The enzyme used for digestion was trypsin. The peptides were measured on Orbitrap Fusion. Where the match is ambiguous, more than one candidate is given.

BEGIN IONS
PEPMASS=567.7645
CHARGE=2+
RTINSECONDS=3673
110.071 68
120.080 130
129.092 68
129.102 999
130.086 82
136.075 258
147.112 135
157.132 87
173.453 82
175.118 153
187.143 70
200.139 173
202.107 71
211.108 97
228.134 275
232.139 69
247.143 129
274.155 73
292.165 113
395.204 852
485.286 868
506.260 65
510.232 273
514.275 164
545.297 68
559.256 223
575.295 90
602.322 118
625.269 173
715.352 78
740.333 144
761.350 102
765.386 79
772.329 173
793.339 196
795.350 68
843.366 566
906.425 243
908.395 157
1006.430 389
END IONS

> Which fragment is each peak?
120.080 → imm F
136.075 → imm Y
175.118 → y1+
232.139 → y2+
274.155 → b2-H2O+
292.165 → b2+
395.204 → y3+
559.256 → p-NH3++
740.333 → b6+
843.366 → y7+
1006.430 → y8+

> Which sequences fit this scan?
KYGFDEYGR 95%

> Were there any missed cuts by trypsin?
1: after K1.

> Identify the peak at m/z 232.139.
At m/z 232.139: y2+, corresponding to the last 2 residues (GR), charge 1+.

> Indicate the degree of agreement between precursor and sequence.
Error in ppm: +0.2 (calculated m/z 567.7644).